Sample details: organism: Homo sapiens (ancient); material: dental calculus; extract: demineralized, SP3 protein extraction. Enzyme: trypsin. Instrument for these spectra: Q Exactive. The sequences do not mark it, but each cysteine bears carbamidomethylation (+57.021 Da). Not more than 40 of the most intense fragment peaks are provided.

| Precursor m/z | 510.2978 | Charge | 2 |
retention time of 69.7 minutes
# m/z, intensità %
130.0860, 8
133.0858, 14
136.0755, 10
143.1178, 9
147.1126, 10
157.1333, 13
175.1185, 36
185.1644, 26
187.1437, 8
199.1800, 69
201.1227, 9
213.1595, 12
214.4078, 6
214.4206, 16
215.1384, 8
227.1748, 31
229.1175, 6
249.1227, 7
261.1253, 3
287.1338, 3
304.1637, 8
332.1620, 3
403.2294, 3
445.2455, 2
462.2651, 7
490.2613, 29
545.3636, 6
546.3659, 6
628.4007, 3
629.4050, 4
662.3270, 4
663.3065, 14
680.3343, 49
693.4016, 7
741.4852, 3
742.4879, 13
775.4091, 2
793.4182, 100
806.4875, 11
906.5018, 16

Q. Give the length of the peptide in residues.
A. It contains 8 residues.

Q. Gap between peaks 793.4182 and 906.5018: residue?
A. Gap: 113.0836 | Match: leucine or isoleucine (L/I) | Residue mass: 113.0841

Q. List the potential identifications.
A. LLLW(kyn)SVER, 90%

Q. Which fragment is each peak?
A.
y1	175.1185
a2	199.1800
internal VE-CO	201.1227
b2	227.1748
internal VE	229.1175
y2-NH3	287.1338
y2	304.1637
y3	403.2294
y7-NH3 2+	445.2455
y4	490.2613
y5-H2O	662.3270
y5-NH3	663.3065
y5	680.3343
y6-H2O	775.4091
y6	793.4182
y7	906.5018

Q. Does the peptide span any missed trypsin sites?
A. There are none.

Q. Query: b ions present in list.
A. b2.